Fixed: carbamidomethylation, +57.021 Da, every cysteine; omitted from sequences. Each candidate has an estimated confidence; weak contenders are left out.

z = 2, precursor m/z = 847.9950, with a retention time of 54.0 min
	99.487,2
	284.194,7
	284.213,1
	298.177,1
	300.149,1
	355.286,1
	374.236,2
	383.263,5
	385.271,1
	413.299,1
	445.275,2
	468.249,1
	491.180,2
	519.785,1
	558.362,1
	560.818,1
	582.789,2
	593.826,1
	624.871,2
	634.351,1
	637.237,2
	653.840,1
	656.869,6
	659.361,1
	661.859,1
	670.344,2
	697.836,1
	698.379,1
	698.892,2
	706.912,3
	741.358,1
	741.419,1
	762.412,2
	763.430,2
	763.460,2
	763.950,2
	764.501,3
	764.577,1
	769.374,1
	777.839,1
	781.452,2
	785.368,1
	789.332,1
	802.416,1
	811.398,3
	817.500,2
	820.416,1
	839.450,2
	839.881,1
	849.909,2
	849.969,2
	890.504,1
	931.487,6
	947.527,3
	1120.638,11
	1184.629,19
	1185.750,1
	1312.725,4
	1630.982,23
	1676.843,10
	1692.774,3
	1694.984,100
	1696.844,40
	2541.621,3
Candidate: VAIVKPGVPM(+15.99)EIALNK
Chance of being right: 90%
Mods: oxidation on M10; Elemental formula: C77H135N19O21S; Calculated mass: 1693.9801 Da; Matched intensity: 53%; Cleavages seen: 7 of 15; Stretches of unproven order: V1-I3, P6-V8, P9-E11, L14-K16
Ion assignments: 284.194 b3, 374.236 y3, 383.263 b4, 445.275 y4, 558.362 y5, 624.871 y12-64(2+), 656.869 y12(2+), 764.501 b8, 931.487 y8, 1120.638 y11-64, 1184.629 y11, 1312.725 y12, 1694.984 p

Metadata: The digest was prepared with trypsin. The instrument was timsTOF Pro.